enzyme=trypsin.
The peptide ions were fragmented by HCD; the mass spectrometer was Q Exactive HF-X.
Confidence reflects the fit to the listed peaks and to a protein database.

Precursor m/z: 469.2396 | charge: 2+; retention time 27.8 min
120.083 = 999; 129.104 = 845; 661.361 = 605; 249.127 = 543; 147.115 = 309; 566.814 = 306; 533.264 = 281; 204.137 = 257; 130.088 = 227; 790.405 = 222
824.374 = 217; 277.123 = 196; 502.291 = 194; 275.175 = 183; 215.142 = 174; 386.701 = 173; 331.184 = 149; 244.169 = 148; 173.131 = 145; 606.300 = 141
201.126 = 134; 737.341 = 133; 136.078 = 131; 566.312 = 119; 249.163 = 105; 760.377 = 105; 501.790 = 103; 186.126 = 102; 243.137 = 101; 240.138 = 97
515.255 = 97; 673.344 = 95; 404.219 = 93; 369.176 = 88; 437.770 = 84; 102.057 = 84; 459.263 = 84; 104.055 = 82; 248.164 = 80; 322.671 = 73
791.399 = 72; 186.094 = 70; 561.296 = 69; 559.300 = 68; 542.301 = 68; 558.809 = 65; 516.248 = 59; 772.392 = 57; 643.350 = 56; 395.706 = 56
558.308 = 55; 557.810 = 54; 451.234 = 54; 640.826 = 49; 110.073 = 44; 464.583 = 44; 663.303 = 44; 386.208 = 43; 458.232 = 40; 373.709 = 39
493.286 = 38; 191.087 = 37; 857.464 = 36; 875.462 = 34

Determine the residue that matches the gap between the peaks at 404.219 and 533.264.
The residue mass of glutamate (E) is 129.043, which matches the gap of 129.045.

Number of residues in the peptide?
The peptide is 8 residues long.

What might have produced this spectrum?
FEKEEAGK 99%

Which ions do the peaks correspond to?
120.083 → imm(F)
129.104 → y1-H2O
661.361 → y6
249.127 → a2
147.115 → y1
533.264 → y5
204.137 → y2
130.088 → y1-NH3
790.405 → y7
277.123 → b2
275.175 → y3
386.701 → y7-H2O(2+)
331.184 → y6(2+)
186.126 → y2-H2O
515.255 → y5-H2O
404.219 → y4
102.057 → imm(E)
322.671 → y6-NH3(2+)
516.248 → b4-H2O
772.392 → y7-H2O
643.350 → y6-H2O
395.706 → y7(2+)
663.303 → b5
386.208 → y4-H2O
458.232 → KEEA internal

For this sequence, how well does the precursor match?
That is an error of +10.0 ppm, since the calculated m/z is 469.2349.

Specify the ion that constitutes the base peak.
m/z 120.083 = imm(F); the immonium ion of phenylalanine.